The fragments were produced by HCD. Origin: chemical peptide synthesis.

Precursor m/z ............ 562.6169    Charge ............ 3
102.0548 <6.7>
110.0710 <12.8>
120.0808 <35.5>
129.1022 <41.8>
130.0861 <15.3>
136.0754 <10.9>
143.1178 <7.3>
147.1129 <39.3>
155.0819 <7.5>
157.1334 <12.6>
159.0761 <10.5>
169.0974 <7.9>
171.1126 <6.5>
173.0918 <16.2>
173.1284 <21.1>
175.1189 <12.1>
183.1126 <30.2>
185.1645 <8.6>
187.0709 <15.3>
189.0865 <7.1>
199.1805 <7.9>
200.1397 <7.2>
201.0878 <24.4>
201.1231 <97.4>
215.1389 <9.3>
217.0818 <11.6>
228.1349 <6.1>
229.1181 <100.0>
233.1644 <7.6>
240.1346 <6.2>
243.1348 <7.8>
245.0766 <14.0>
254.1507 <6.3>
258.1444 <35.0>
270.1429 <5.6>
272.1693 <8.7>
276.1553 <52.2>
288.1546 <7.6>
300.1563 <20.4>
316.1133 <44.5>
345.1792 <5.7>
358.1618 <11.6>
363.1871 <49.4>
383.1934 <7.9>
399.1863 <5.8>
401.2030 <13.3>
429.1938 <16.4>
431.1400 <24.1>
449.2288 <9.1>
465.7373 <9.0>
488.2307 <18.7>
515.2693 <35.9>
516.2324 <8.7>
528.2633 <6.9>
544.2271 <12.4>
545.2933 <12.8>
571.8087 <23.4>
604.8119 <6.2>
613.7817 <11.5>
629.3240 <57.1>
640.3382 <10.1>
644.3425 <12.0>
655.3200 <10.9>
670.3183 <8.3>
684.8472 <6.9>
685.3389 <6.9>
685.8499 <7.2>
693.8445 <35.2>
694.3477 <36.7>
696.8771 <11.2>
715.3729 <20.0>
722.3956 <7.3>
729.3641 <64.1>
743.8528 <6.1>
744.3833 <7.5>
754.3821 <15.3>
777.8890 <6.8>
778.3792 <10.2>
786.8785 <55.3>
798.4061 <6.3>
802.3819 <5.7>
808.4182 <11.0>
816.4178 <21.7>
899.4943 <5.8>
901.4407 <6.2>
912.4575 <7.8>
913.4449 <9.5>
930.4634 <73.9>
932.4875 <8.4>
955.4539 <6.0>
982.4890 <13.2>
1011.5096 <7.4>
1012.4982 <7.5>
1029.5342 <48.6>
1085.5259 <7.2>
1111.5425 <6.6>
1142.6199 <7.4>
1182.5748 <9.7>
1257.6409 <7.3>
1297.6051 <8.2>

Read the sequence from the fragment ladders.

In neutral form, the 3+ precursor at m/z 562.6169 has a mass of 1684.829 Da.

y series, C-terminal end first, starting from the mass of water plus a proton (19.018):
y1 147.1129: +128.0951 = K
y2 276.1553: +129.0424 = E
y4 488.2307: +212.0754 = a gap, perhaps D + P
y5 644.3425: +156.1118 = R
y6 715.3729: +71.0304 = A
y7 816.4178: +101.0449 = T
y8 930.4634: +114.0456 = N
y9 1029.5342: +99.0708 = V
y10 1142.6199: +113.0857 = L/I
y11 1257.6409: +115.0210 = D
The last y ion falls 428.20 short of MH+, which corresponds to a gap of unknown composition

b series from the N-terminal end, starting value H+ (1.007):
b2 229.1181: +228.1108 = a gap, perhaps D + L/I, or E + V, or M + P
b3 300.1563: +71.0382 = A
b4 429.1938: +129.0375 = E
b5 544.2271: +115.0333 = D

Partial sequence: {228.1108}AEDLVNTAR{212.0754}EK. L is written for L/I.

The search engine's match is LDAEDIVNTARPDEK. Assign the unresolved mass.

228.1108 Da is LD, whose residues add up to 228.111.
212.0754 Da is PD, whose residues add up to 212.080.
Peptide mass: 1684.827 Da (calculated).

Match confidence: 99%
Marked peaks:
  102.0548 immonium E
  129.1022 y1-H2O
  130.0861 y1-NH3
  147.1129 y1
  155.0819 int. TA-H2O
  159.0761 int. DA-CO
  173.0918 int. TA
  187.0709 int. DA
  201.0878 int. AE
  201.1231 a2
  217.0818 int. ED-CO
  229.1181 b2
  245.0766 int. ED
  258.1444 y2-H2O
  276.1553 y2
  300.1563 b3
  316.1133 int. DAE
  358.1618 int. EDI
  401.2030 a4
  429.1938 b4
  431.1400 int. DAED
  465.7373 y8++
  488.2307 y4
  515.2693 y9++
  516.2324 a5
  544.2271 b5
  571.8087 y10++
  629.3240 y11++
  644.3425 y5
  684.8472 y12-H2O++
  685.3389 y12-NH3++
  693.8445 y12++
  694.3477 y12++ isotope
  715.3729 y6
  729.3641 y13++
  786.8785 y14++
  798.4061 y7-H2O
  816.4178 y7
  912.4575 y8-H2O
  913.4449 y8-NH3
  930.4634 y8
  1011.5096 y9-H2O
  1012.4982 y9-NH3
  1029.5342 y9
  1142.6199 y10
  1257.6409 y11